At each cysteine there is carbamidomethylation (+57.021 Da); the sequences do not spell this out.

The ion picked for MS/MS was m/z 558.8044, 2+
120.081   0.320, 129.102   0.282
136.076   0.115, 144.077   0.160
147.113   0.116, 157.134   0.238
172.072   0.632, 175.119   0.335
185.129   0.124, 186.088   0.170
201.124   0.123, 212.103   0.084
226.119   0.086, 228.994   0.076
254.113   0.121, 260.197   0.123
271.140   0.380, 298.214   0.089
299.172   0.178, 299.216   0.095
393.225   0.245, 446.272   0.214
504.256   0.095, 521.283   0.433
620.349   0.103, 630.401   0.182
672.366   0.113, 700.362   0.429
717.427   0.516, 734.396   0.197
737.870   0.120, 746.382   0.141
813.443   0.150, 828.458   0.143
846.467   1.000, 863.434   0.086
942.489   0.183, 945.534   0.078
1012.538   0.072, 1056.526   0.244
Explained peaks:
mz,ion
175.119,y1
446.272,y4
717.427,y7
846.467,y8
945.534,y9
172.072,b2
271.140,b3
942.489,b10
828.458,y8-18
254.113,b3-17
144.077,a2
157.134,int. AI-28
185.129,int. AI
201.124,int. IS
Top candidate: NGVESAISLAR (very high, 99%)
Mods: none
Molecular formula: C46H81N15O17
Mass error: +0.7 ppm
Bond coverage: 5 of 10
Measured neutral mass: 1115.594 Da
Order not fixed by the main ion series: N1-G2, S5-I7, S8-A10

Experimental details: Sample conditions: organism: Metallosphaera javensis and Candidatus Micrarchaeota ARM-1; material: whole cells; treatment: co-culture with symbiont ARM-1. Proteins were subjected to digestion with trypsin. The measurements used Orbitrap Exploris 480 as the mass spectrometer and HCD for fragmentation.